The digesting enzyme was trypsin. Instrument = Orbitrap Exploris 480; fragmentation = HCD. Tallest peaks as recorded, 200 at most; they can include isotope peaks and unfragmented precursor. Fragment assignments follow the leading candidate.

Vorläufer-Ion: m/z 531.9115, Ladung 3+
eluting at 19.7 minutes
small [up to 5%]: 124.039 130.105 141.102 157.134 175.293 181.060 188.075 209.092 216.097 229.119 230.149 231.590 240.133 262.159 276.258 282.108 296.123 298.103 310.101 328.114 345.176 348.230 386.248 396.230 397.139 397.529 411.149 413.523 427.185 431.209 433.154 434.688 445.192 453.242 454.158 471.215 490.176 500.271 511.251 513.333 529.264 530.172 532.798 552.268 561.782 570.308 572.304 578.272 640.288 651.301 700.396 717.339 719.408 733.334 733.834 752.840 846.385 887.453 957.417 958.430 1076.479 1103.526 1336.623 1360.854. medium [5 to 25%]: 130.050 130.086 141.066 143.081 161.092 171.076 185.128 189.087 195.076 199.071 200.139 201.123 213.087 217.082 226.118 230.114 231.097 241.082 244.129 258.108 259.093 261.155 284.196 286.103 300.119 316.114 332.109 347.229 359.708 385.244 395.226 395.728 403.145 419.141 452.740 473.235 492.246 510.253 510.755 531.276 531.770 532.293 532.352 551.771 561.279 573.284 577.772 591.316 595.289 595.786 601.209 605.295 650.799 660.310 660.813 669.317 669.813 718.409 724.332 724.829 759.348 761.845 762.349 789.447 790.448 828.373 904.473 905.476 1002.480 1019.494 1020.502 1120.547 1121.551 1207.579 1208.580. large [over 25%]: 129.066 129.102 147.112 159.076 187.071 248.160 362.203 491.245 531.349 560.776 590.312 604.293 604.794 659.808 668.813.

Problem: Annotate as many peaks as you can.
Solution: 129.066 [b2], 129.102 [y1-H2O], 130.086 [y1-NH3], 130.105 [y1-H2O+i], 147.112 [y1], 159.076 [int GE-CO], 161.092 [int ST-CO], 171.076 [int ST-H2O], 187.071 [int GE], 188.075 [int GE+i], 189.087 [int ST], 199.071 [int ES-H2O], 200.139 [int AK], 201.123 [int VE-CO], 213.087 [int ET-H2O], 216.097 [int TN], 217.082 [int ES], 229.119 [int VE], 230.114 [a3], 231.097 [int ET], 241.082 [int EE-H2O], 244.129 [y2-NH3], 258.108 [b3], 259.093 [int EE], 261.155 [y2], 262.159 [y2+i], 298.103 [int GEE-H2O], 316.114 [int GEE], 332.109 [int TDD], 345.176 [y3-NH3], 359.708 [y6²⁺], 362.203 [y3], 395.226 [y7²⁺], 395.728 [y7²⁺+i], 396.230 [y7²⁺+2i], 403.145 [int GEES], 419.141 [int STDD], 433.154 [int ESTD], 452.740 [y8²⁺], 453.242 [y8²⁺+i], 473.235 [y4-H2O], 491.245 [y4], 492.246 [y4+i], 510.253 [y9²⁺], 510.755 [y9²⁺+i], 551.771 [y10-H2O²⁺], 552.268 [y10-H2O²⁺+i], 560.776 [y10²⁺], 561.279 [y10²⁺+i], 561.782 [y10²⁺+2i], 572.304 [y5-H2O], 573.284 [y5-NH3], 590.312 [y5], 591.316 [y5+i], 595.289 [y11-H2O²⁺], 595.786 [y11-H2O²⁺+i], 604.293 [y11²⁺], 604.794 [y11²⁺+i], 605.295 [y11²⁺+2i], 659.808 [y12-H2O²⁺], 660.310 [y12-H2O²⁺+i], 660.813 [y12-H2O²⁺+2i], 668.813 [y12²⁺], 669.317 [y12²⁺+i], 669.813 [y12²⁺+2i], 700.396 [y6-H2O], 718.409 [y6], 719.408 [y6+i], 724.332 [y13-H2O²⁺], 724.829 [y13-H2O²⁺+i], 733.334 [y13²⁺], 733.834 [y13²⁺+i], 752.840 [y14-H2O²⁺], 761.845 [y14²⁺], 762.349 [y14²⁺+i], 789.447 [y7], 790.448 [y7+i], 887.453 [y8-NH3], 904.473 [y8], 905.476 [y8+i], 1002.480 [y9-NH3], 1019.494 [y9], 1020.502 [y9+i], 1103.526 [y10-NH3], 1120.547 [y10], 1121.551 [y10+i], 1207.579 [y11], 1208.580 [y11+i], 1336.623 [y12]

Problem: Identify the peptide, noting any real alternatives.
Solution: AGEESTDDAKVETNK
Conf.: very high, 99%
Other possibilities: -

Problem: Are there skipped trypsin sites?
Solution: 1, namely after K10.

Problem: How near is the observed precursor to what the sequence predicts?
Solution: That is an error of -2.4 ppm, since the calculated m/z is 531.9128.